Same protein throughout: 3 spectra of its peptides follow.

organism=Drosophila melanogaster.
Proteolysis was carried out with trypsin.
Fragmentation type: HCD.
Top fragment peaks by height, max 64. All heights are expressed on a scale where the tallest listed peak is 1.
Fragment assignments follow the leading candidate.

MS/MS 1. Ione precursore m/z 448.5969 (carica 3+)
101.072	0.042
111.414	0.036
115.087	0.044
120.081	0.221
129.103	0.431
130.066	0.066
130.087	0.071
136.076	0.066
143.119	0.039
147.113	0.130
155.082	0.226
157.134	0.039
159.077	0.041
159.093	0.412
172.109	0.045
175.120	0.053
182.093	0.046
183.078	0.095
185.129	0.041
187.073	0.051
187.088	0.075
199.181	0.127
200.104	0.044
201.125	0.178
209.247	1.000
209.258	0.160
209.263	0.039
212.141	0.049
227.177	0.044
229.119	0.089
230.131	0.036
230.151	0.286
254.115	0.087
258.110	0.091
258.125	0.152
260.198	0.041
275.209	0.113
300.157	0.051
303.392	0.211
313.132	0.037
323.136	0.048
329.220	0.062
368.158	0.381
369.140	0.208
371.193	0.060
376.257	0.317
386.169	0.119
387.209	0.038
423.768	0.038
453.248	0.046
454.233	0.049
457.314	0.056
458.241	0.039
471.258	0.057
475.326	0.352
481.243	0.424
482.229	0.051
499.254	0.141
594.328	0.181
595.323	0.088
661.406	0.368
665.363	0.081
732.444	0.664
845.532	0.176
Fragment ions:
101.072 a1
129.103 y1-H2O
130.087 y1-NH3
147.113 y1
157.134 int. IA-CO
159.077 int. AD-CO
159.093 immonium W
172.109 a2
182.093 b2-H2O
183.078 b2-NH3
185.129 int. IA
187.073 int. AD
199.181 int. II-CO
200.104 b2
201.125 int. VT
212.141 int. TK-H2O
227.177 int. II
229.119 int. DI
230.131 int. AW-CO
230.151 int. TK
254.115 b3-NH3
258.110 int. AAD
258.125 int. AW
275.209 y2
300.157 int. ADI
329.220 int. VTK
368.158 b4-H2O
369.140 b4-NH3
371.193 int. AADI
376.257 y3
386.169 b4
457.314 y4-H2O
458.241 int. AWVT
471.258 a5
475.326 y4
481.243 b5-H2O
482.229 b5-NH3
499.254 b5
594.328 b6-H2O
661.406 y5
665.363 b7-H2O
732.444 y6
845.532 y7
Ranking: {"QAADIIAWVTKK": 0.99}

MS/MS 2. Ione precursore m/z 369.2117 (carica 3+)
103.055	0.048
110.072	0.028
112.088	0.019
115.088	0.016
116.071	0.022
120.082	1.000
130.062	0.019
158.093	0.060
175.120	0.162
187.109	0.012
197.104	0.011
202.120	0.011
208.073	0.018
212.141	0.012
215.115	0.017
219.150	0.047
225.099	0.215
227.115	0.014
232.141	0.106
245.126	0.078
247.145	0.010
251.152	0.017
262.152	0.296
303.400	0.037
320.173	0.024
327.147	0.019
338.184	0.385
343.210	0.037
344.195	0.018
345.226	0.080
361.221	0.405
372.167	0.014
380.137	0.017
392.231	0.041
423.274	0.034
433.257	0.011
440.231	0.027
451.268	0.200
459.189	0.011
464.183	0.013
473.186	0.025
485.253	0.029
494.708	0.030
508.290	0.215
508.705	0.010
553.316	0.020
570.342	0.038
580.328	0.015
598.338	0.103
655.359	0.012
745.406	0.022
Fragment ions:
110.072 immonium H
112.088 immonium R-NH3
120.082 immonium F
158.093 y1-NH3
175.120 y1
187.109 int. VS
197.104 a2
219.150 int. FV-CO
225.099 b2
245.126 y2-NH3
247.145 int. FV
251.152 int. HL
262.152 y2
320.173 b3-H2O
338.184 b3
343.210 y3-H2O
344.195 y3-NH3
361.221 y3
423.274 a4
433.257 b4-H2O
451.268 b4
508.290 y4
553.316 precursor++
570.342 a5
580.328 b5-H2O
598.338 b5
655.359 y5
745.406 b6
Ranking: {"SHLLFFVSR": 0.99}

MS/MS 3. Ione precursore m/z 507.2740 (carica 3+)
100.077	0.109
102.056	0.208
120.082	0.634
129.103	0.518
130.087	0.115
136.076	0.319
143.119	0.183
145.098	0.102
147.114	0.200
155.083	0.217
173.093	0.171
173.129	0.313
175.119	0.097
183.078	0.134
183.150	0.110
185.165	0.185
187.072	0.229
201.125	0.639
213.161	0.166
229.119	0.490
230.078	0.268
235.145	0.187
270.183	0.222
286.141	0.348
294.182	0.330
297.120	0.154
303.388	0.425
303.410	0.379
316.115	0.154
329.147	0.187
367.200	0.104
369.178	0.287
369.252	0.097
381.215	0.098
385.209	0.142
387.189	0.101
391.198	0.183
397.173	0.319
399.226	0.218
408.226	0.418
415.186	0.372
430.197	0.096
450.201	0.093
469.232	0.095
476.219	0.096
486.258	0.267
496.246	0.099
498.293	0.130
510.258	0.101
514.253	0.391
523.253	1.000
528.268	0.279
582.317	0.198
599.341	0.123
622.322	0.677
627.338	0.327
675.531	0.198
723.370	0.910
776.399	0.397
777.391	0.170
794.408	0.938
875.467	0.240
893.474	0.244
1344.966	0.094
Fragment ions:
102.056 immonium E
120.082 immonium F
129.103 y1-H2O
130.087 y1-NH3
145.098 int. AT-CO
147.114 y1
155.083 int. AT-H2O
173.093 int. AT
185.165 int. VL-CO
187.072 int. EG
201.125 a2
213.161 int. VL
229.119 b2
230.078 int. DN
270.183 int. GVL
286.141 int. EGV
294.182 y2
316.115 int. EEG
329.147 int. VDN
369.252 int. GVLV
387.189 a4
391.198 y3-NH3
397.173 b4-H2O
399.226 int. EGVL
408.226 y3
415.186 b4
430.197 int. TVDN
476.219 int. VDNF
486.258 a5
496.246 b5-H2O
514.253 b5
523.253 y4
599.341 a6
622.322 y5
627.338 b6
723.370 y6
776.399 y7-H2O
794.408 y7
875.467 y8-H2O
893.474 y8
Ranking: {"VEEGVLVATVDNFK": 0.98}

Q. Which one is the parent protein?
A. Protein disulfide-isomerase (Pdi, P54399).

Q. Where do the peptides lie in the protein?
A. VEEGVLVATVDNFK (25-38), QAADIIAWVTKK (121-132), SHLLFFVSR (255-263).

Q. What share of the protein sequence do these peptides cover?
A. The peptides include 35 of the 496 residues of the protein (7%).